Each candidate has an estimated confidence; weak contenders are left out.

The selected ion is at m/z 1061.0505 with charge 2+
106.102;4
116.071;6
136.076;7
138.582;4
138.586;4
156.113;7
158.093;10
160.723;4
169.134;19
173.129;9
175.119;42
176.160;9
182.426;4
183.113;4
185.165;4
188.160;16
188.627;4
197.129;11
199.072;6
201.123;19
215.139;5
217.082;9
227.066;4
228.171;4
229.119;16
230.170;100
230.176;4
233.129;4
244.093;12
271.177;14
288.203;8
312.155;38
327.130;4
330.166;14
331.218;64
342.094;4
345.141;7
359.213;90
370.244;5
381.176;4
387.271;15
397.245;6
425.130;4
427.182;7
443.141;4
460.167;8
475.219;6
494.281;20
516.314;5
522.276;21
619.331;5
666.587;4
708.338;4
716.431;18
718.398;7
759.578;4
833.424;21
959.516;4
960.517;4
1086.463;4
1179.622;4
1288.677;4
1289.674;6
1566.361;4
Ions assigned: 175.119 [y1]; 288.203 [y2]; 387.271 [y3]; 516.314 [y4]; 716.431 [y6]; 959.516 [y8]; 1288.677 [y11]; 359.213 [b1]; 522.276 [b2]; 619.331 [b3]; 718.398 [b4]; 833.424 [b5]; 158.093 [y1-NH3]; 271.177 [y2-NH3]; 370.244 [y3-NH3]; 331.218 [a1]; 494.281 [a2]; 169.134 [int(PV-CO)]; 173.129 [int(TV-CO)]; 183.113 [int(TV-H2O)]; 197.129 [int(PV)]; 199.072 [int(TD-H2O)]; 201.123 [int(TV)]; 215.139 [int(LT)]; 217.082 [int(TD)]; 229.119 [int(DL)]; 244.093 [int(DQ)]; 312.155 [int(PVD)]; 327.130 [int(TDQ-H2O)]; 330.166 [int(DLT)]; 345.141 [int(TDQ)]; 460.167 [int(TDQD)]; 475.219 [int(YPVD)]; 136.076 [Y immonium]; 230.170 [cleaved tag]; 960.517 [y8 M+1]
Suggested sequence: (+229.16)-EYPVDLTDQDTVEVLR (very strong)
Mods: a TMT 6/10/11-plex tag on the N-terminus
Elemental formula: C90[13C]4H150N21[15N]O33
Precursor error: +1.1 ppm
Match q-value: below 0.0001
Species: Drosophila melanogaster
Precursor neutral mass: 2120.086 Da
Order not fixed by the main ion series: L6-D8, Q9-D10, T11-V12

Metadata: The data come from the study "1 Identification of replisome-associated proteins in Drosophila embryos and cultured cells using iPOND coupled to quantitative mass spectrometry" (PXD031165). Sample origin: Drosophila melanogaster. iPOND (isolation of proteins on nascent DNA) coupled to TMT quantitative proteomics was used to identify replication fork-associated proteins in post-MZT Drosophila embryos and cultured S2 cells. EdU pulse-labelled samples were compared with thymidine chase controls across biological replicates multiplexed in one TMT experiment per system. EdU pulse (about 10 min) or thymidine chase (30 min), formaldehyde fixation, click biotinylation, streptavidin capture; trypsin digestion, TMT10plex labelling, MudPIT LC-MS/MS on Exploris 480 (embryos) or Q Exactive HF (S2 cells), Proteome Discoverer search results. Sample conditions: material: whole embryos; time: 3-5 h after egg laying (post-MZT); extract: iPOND streptavidin pull-down of EdU-labelled nascent chromatin; multiplexed conditions: EdU pulse and thymidine chase replicates. Protein cleavage by trypsin. Method used for fragmentation: HCD.